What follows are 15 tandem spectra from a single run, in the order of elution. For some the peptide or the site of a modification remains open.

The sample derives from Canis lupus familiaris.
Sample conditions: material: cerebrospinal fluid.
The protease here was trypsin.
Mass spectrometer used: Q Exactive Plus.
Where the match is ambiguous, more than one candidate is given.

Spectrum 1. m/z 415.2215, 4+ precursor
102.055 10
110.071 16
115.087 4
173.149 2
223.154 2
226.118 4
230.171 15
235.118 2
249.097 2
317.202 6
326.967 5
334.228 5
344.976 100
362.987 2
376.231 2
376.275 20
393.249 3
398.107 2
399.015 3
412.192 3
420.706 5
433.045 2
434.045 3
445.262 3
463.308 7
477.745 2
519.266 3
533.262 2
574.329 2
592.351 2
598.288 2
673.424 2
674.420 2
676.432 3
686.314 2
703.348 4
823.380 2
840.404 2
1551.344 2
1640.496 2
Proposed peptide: [+229.1629]-SQEEHPQESK[+229.1629] selected as M+1
Conf.: 99%
Molecular formula: C64[13C]8H115N17[15N]2O25 | Intensity explained: 40% | Bonds covered: 7 of 9
Peak annotations: imm E = 102.055, imm H = 110.071, y_2-H2O++ = 223.154, tag ion = 230.171, b_1 = 317.202, y_1 = 376.275, b_5-NH3++ = 412.192, b_5++ = 420.706, b_2 = 445.262, y_2 = 463.308, b_7++ = 533.262, y_3 = 592.351, y_8-NH3++ = 598.288, b_4-NH3 = 686.314, b_4 = 703.348, b_5-NH3 = 823.380, b_5 = 840.404

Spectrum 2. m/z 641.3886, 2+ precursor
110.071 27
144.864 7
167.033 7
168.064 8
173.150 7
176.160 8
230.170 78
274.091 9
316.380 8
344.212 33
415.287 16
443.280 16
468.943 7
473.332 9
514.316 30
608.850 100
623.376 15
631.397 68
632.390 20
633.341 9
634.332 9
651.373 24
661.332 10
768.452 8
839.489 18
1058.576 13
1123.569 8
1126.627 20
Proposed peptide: [+229.1629]-NVAHPASK[+229.1629]
Conf.: 98%
Molecular formula: C51[13C]8H98N14[15N]2O15 | Intensity explained: 56% | Bonds covered: 4 of 7
Peak annotations: imm H = 110.071, tag ion = 230.170, b_1 = 344.212, a_2 = 415.287, b_2 = 443.280, b_3 = 514.316, a_4 = 623.376, y_4 = 631.397, b_4 = 651.373, y_5 = 768.452, y_6 = 839.489

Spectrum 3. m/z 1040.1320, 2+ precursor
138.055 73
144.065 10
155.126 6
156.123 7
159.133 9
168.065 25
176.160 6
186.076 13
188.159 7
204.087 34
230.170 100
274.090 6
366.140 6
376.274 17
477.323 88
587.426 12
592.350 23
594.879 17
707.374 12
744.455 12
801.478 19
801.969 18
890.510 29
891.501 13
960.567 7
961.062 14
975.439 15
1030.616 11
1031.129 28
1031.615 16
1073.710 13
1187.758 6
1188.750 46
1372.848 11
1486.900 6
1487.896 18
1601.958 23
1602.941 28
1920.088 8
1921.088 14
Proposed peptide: [+229.1629]-K[+229.1629]K[+229.1629]EDALN[+0.9840]DTK[+229.1629]
Conf.: 99%
Molecular formula: C80[13C]16H163N17[15N]4O28 | Intensity explained: 54% | Bonds covered: 7 of 9
Peak annotations: tag ion = 230.170, y_1 = 376.274, y_2 = 477.323, b_1 = 587.426, y_3 = 592.350, y_4 = 707.374, b_7++ = 744.455, b_8++ = 801.969, y_6 = 891.501, p-H2O++ = 1031.129, p-NH3++ = 1031.615, b_3 = 1073.710, b_4 = 1188.750, b_7 = 1487.896, b_8 = 1602.941

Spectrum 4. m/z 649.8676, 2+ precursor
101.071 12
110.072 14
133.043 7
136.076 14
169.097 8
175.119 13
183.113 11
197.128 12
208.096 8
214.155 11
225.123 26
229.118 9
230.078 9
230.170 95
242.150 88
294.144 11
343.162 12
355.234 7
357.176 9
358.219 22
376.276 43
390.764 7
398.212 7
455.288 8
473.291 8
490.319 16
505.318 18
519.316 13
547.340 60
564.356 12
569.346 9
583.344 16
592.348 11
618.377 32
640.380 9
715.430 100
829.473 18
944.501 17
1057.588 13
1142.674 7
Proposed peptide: LQLDNPAGNK[+229.1629]
Conf.: 99%
Molecular formula: C53[13C]4H96N15[15N]O18 | Intensity explained: 75% | Bonds covered: 8 of 9
Peak annotations: imm Q = 101.071, internal-PA = 169.097, a_2 = 214.155, b_2-NH3 = 225.123, internal-LD = 229.118, internal-DN = 230.078, tag ion = 230.170, b_2 = 242.150, internal-LDN = 343.162, b_3 = 355.234, internal-QLD = 357.176, y_5++ = 358.219, y_1 = 376.276, y_2-NH3 = 473.291, y_2 = 490.319, y_3 = 547.340, y_4 = 618.377, y_5 = 715.430, y_6 = 829.473, y_7 = 944.501, y_8 = 1057.588

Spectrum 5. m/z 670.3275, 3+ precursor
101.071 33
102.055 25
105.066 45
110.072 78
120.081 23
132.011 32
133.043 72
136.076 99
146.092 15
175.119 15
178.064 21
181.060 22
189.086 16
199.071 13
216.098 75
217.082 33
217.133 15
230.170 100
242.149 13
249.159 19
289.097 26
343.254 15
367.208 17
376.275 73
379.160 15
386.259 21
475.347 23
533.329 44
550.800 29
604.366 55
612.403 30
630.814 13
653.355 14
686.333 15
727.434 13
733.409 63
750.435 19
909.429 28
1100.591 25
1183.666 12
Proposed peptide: [+229.1629]-LDNC[+57.0215]PFHDQPHLMR
Conf.: 40%
Peak annotations: imm Q = 101.071, imm H = 110.072, imm F = 120.081, imm C(cam) = 133.043, y_1 = 175.119, tag ion = 230.170, b_1 = 343.254, y_5 = 653.355, b_13-NH3++ = 909.429

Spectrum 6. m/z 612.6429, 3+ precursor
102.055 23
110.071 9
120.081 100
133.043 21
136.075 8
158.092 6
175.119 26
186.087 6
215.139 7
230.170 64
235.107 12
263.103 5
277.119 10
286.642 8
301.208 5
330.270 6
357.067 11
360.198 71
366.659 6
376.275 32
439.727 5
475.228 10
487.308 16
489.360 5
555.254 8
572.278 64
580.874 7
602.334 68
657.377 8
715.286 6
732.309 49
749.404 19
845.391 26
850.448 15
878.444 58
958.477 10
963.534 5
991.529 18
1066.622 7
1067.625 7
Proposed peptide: K[+229.1629]EDFELLC[+57.0215]PDGQR
Conf.: 98%
Molecular formula: C76[13C]4H127N20[15N]O26S | Intensity explained: 88% | Bonds covered: 10 of 12
Peak annotations: imm E = 102.055, imm F = 120.081, imm C(cam) = 133.043, y_1-NH3 = 158.092, y_1 = 175.119, internal-GQ = 186.087, tag ion = 230.170, internal-DF-CO = 235.107, internal-DF = 263.103, internal-FE = 277.119, y_5++ = 286.642, a_1 = 330.270, y_3 = 360.198, y_6++ = 366.659, b_5++ = 439.727, y_4 = 475.228, b_2 = 487.308, y_5-NH3 = 555.254, y_5 = 572.278, b_3 = 602.334, y_6-NH3 = 715.286, y_6 = 732.309, b_4 = 749.404, y_7 = 845.391, a_5 = 850.448, b_5 = 878.444, y_8 = 958.477, a_6 = 963.534, b_6 = 991.529

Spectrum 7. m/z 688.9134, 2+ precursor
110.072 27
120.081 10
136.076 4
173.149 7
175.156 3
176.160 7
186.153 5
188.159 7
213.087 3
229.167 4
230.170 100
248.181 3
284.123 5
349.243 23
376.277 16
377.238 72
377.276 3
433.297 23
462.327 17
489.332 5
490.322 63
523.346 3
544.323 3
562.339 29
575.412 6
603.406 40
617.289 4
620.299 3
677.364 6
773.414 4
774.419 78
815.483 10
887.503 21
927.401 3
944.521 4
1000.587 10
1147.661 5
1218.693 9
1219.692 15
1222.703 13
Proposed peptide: [+229.1629]-FILPDEGK[+229.1629]
Conf.: 99%
Molecular formula: C59[13C]8H107N11[15N]2O17 | Intensity explained: 79% | Bonds covered: 7 of 7
Peak annotations: imm F = 120.081, internal-PD = 213.087, tag ion = 230.170, a_1 = 349.243, y_1 = 376.277, b_1 = 377.238, y_2 = 433.297, a_2 = 462.327, b_2 = 490.322, y_3 = 562.339, a_3 = 575.412, b_3 = 603.406, y_4 = 677.364, y_5 = 774.419, b_5 = 815.483, y_6 = 887.503, b_6 = 944.521, y_7 = 1000.587

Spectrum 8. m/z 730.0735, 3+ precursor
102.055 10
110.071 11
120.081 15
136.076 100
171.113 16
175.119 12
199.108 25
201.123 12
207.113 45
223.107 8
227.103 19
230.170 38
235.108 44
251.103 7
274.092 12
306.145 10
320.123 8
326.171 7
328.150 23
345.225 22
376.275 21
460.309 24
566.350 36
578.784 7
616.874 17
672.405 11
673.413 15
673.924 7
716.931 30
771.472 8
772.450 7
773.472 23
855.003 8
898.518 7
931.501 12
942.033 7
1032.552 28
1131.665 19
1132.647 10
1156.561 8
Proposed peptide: YAASSYLSLTPDK[+229.1629]WK[+229.1629]
Conf.: 99%
Molecular formula: C97[13C]8H160N20[15N]2O28 | Intensity explained: 66% | Bonds covered: 11 of 14
Peak annotations: imm Y = 136.076, internal-TP-CO = 171.113, internal-TP = 199.108, internal-LS = 201.123, a_2 = 207.113, internal-SY-CO = 223.107, tag ion = 230.170, b_2 = 235.108, internal-SY = 251.103, b_3 = 306.145, y_1 = 376.275, y_3++ = 460.309, y_5++ = 566.350, y_6++ = 616.874, y_7++ = 673.413, y_8++ = 716.931, y_9++ = 773.472, y_10++ = 855.003, y_11++ = 898.518, y_12++ = 942.033

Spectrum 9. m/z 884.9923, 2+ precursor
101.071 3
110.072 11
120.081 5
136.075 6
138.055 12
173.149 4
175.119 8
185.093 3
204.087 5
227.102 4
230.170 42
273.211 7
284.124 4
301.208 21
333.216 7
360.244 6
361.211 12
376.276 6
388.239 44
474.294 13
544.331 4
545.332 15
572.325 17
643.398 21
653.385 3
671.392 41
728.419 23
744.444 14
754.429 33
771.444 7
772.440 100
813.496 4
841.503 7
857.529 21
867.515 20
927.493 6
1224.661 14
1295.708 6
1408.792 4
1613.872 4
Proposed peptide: [+229.1629]-MLAPSIPGEVLQER
Conf.: 75%
Peak annotations: imm Q = 101.071, y_1 = 175.119, tag ion = 230.170, a_1 = 333.216, b_1 = 361.211, b_2 = 474.294, b_3 = 545.332, y_8 = 927.493, y_11 = 1224.661, y_12 = 1295.708, y_13 = 1408.792

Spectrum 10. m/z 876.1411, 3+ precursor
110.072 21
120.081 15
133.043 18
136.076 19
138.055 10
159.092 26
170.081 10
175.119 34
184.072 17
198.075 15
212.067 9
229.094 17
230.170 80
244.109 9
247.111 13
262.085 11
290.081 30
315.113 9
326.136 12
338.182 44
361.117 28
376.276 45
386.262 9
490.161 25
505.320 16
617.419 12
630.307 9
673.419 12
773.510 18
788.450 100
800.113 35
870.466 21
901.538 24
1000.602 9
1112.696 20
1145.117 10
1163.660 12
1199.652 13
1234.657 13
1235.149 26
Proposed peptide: NNPK[+229.1629]FMETVAEK[+229.1629]ALQEYR
Conf.: 60%
Peak annotations: imm F = 120.081, imm Y = 136.076, y_1 = 175.119, b_2-NH3 = 212.067, b_2 = 229.094, tag ion = 230.170, y_2 = 338.182, y_16+++ = 800.113, p-NH3+++ = 870.466, b_16++ = 1145.117, y_16++ = 1199.652

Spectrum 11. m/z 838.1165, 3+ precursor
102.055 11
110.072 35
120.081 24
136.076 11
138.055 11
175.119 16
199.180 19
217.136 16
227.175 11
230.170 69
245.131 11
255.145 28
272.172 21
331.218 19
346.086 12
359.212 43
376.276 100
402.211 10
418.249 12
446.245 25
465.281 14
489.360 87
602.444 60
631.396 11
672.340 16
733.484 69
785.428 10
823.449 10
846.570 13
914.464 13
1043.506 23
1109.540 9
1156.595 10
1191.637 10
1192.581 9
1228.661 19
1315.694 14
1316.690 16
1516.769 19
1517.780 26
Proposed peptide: IITHPNFNGNTLDNDIMLIK[+229.1629]
Conf.: 90%
Molecular formula: C109[13C]4H183N28[15N]O33S | Intensity explained: 57% | Bonds covered: 8 of 19
Peak annotations: imm H = 110.072, imm F = 120.081, a_2 = 199.180, internal-IM-CO = 217.136, b_2 = 227.175, tag ion = 230.170, internal-IM = 245.131, y_1 = 376.276, b_4 = 465.281, y_2 = 489.360, y_3 = 602.444, y_4 = 733.484, b_7 = 823.449, y_5 = 846.570, b_11-NH3 = 1192.581

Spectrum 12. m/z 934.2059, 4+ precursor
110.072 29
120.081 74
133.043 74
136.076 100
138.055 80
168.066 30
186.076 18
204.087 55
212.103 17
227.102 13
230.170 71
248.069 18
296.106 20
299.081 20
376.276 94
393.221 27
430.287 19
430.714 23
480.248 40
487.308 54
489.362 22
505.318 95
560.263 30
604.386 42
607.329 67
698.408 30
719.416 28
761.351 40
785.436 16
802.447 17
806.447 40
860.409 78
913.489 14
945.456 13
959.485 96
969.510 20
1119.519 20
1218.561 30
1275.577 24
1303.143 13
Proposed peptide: [+229.1629]-SLGPNSC[+57.0215]SAN[+0.9840]GPGLYLIHGSDLYC[+57.0215]YSDVEK[+229.1629] selected as M+1
Conf.: 90%
Molecular formula: C157[13C]8H252N38[15N]2O54S2 | Intensity explained: 49% | Bonds covered: 12 of 29
Peak annotations: imm H = 110.072, imm C(cam) = 133.043, imm Y = 136.076, internal-GPG = 212.103, tag ion = 230.170, y_1 = 376.276, b_2 = 430.287, b_3 = 487.308, y_2 = 505.318, y_3 = 604.386, b_5 = 698.408, y_4 = 719.416, b_6 = 785.436, y_5 = 806.447, y_6 = 969.510, b_10 = 1218.561, b_11 = 1275.577

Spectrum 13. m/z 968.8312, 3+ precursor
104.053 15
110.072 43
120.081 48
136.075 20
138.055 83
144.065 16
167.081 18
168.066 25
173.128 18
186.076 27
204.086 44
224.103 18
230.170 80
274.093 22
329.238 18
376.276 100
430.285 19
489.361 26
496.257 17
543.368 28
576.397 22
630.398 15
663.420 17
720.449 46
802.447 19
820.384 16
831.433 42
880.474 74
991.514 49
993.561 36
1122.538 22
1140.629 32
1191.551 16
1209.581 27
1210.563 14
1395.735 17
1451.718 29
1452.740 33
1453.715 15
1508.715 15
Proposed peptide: [+229.1629]-VTISC[+57.0215]SGGMSLEGPSAFLC[+57.0215]GSSLK[+229.1629] selected as M+1
Conf.: 99%
Molecular formula: C118[13C]8H209N29[15N]2O40S3 | Intensity explained: 61% | Bonds covered: 17 of 23
Peak annotations: imm M = 104.053, imm F = 120.081, tag ion = 230.170, b_1 = 329.238, y_1 = 376.276, b_2 = 430.285, y_2 = 489.361, b_3 = 543.368, y_3 = 576.397, b_4 = 630.398, y_4 = 663.420, y_5 = 720.449, y_6 = 880.474, b_8 = 991.514, y_7 = 993.561, b_9 = 1122.538, y_8 = 1140.629, b_10-H2O = 1191.551, b_10 = 1209.581, y_11 = 1395.735, b_12 = 1451.718, b_13 = 1508.715

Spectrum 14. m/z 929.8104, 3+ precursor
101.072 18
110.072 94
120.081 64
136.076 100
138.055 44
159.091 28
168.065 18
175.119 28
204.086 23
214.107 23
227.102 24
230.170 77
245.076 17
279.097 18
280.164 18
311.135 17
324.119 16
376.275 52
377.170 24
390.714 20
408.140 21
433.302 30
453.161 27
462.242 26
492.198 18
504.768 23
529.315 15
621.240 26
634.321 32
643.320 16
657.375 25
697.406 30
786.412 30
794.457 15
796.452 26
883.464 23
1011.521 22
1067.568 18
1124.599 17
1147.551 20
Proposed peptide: [+229.1629]-QALN[+0.9840]EHFQSILQTLEEQVSGER selected as M+1
Conf.: 45%
Peak annotations: imm Q = 101.072, imm H = 110.072, imm F = 120.081, y_1 = 175.119, tag ion = 230.170, b_6++ = 462.242, b_9-H2O++ = 634.321, b_9++ = 643.320, b_4 = 657.375, b_5 = 786.412, y_10 = 1147.551

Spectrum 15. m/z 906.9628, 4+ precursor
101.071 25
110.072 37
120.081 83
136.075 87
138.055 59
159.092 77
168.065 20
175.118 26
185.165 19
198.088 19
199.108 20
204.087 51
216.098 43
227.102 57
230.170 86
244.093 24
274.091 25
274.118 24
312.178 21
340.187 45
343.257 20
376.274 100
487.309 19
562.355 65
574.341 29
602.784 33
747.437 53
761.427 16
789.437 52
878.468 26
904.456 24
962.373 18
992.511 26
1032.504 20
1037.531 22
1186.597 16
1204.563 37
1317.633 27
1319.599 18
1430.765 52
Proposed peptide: [+229.1629]-GSLSSQN[+0.9840]QDGILSQSWYIPELVNMGQWK[+229.1629]
Conf.: 85%
Molecular formula: C156[13C]8H252N38[15N]2O50S | Intensity explained: 68% | Bonds covered: 13 of 27
Peak annotations: imm Q = 101.071, imm Y = 136.075, imm W = 159.092, internal-SQ-H2O = 198.088, internal-PE-CO = 199.108, internal-SQ = 216.098, internal-PE = 227.102, tag ion = 230.170, internal-QN[+0.9840] = 244.093, internal-SW = 274.118, internal-IPE = 340.187, y_1 = 376.274, b_3 = 487.309, y_2 = 562.355, b_4 = 574.341, y_4 = 747.437, b_6 = 789.437, y_5 = 878.468, b_7 = 904.456, y_6 = 992.511, b_8 = 1032.504, b_10 = 1204.563, b_11 = 1317.633, y_10 = 1430.765